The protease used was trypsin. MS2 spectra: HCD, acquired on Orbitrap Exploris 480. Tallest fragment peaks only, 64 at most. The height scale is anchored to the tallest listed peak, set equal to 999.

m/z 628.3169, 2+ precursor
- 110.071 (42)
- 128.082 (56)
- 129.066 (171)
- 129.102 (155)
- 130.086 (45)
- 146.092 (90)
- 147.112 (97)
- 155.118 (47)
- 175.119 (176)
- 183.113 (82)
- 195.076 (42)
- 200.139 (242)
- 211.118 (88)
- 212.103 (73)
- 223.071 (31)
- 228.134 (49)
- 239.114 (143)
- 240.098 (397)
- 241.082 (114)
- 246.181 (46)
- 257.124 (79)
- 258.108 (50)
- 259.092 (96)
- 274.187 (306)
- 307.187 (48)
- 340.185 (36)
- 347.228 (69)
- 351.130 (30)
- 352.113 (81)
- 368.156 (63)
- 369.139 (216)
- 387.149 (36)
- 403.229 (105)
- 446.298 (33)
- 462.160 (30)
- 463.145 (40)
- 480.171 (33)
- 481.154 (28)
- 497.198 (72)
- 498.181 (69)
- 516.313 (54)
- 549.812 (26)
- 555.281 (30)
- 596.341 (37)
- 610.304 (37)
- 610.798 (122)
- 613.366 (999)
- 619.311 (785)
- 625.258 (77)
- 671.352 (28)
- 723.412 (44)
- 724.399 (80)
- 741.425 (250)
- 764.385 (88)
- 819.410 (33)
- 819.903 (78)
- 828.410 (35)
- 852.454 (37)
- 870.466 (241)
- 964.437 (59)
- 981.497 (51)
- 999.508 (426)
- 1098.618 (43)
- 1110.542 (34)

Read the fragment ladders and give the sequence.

With a charge of 2+, the precursor at m/z 628.3169 amounts to 1254.619 Da as a neutral molecule.

y series, read from the C-terminus, beginning at water plus a proton (19.018):
y1 175.119: +156.101 = R
y2 274.187: +99.068 = V
y3 403.229: +129.042 = E
y4 516.313: +113.084 = L/I
y5 613.366: +97.053 = P
y6 741.425: +128.059 = Q
y7 870.466: +129.041 = E
y8 999.508: +129.042 = E
From the final y ion to the whole peptide (MH+): 256.12 = a gap consistent with Q + Q

Combined: <256.12>EEQPLEVR. These steps give only the mass of each gap. L stands for leucine or isoleucine, which have the same mass.

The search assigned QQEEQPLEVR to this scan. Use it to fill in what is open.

256.12: QQ, 256.117 by calculation
Total: 1254.620 Da calculated, 1254.619 Da from the precursor.

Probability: 0.99
Peak labels:
y1 175.119
y2 274.187
y3 403.229
y4 516.313
y5 613.366
y5(2+) 307.187
y6 741.425
y7 870.466
y8 999.508
b2 257.124
y5-NH3 596.341
y6-H2O 723.412
y6-NH3 724.399
y7-H2O 852.454
y8-H2O 981.497
y9-NH3 1110.542
y9-H2O(2+) 555.281
b2-H2O 239.114
b2-NH3 240.098
b3-H2O 368.156
b3-NH3 369.139
b4-H2O 497.198
b4-NH3 498.181
b5-H2O 625.258
b8-H2O 964.437
precursor-H2O(2+) 619.311
EE-H2O internal 241.082
QE internal 258.108
EE internal 259.092
PLE internal 340.185
QEE internal 387.149